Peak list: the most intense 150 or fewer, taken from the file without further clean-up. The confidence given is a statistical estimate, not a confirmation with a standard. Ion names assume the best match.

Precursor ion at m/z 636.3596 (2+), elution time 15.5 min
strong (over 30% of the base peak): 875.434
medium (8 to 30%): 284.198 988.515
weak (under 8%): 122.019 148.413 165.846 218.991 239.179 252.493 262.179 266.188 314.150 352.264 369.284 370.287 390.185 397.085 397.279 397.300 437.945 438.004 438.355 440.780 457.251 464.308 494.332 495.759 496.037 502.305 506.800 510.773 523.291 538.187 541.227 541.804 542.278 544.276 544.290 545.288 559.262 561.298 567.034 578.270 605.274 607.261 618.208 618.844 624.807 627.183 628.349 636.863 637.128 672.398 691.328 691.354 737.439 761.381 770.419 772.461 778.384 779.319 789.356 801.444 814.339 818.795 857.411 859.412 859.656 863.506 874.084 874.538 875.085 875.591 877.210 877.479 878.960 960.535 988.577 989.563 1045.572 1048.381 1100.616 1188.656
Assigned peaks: b9 (875.434) | b10 +L (988.515) | y5-H2O (523.291) | b8-NH3 (801.444)
Proposed sequence: MTKAISVSGLHK [0.60]
Neutral mass: 1270.705 Da

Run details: The peptides come from proteins digested with trypsin. The mass spectrometer used was timsTOF Pro, with CID as the fragmentation method.